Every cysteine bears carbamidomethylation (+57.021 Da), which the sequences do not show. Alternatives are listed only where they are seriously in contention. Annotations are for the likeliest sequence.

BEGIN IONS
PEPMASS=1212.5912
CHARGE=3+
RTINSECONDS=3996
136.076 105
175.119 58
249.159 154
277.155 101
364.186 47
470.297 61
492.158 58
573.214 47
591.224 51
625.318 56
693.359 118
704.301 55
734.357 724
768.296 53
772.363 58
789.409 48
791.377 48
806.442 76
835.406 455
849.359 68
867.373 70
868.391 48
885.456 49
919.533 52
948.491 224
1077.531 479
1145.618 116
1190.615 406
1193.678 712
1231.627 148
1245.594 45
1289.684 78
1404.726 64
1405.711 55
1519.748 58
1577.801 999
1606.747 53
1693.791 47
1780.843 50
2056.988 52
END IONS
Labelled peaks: 175.119 y1 +R, 734.357 y6, 835.406 y7 +T, 948.491 y8 +L, 1077.531 y9 +E, 1190.615 y10 +I, 1289.684 y11 +V, 1404.726 y12 +D, 1519.748 y13 +D, 1606.747 y14 +S, 1693.791 y15 +S, 1780.843 y16 +S, 2056.988 y18 +LY, 249.159 int(LY-CO), 277.155 int(LY), 364.186 int(LYS), 136.076 Imm-Y
Possible sequences:
#1 VLGLVSCTFFLAVN(deam)GLYSSSDDVIELTPSNFNR (80%)
#2 VLGLVSCTFFLAVNGLYSSSDDVIELTPSNFNR isolated at M+1 (10%)
From protein: Protein disulfide-isomerase A6 (PDIA6, Q15084); Protein positions: 5-37

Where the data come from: The sample derives from Homo sapiens. The sample: material: liver tissue; method: LC-MS/MS, Q Exactive HF. Fragmentation was done with HCD.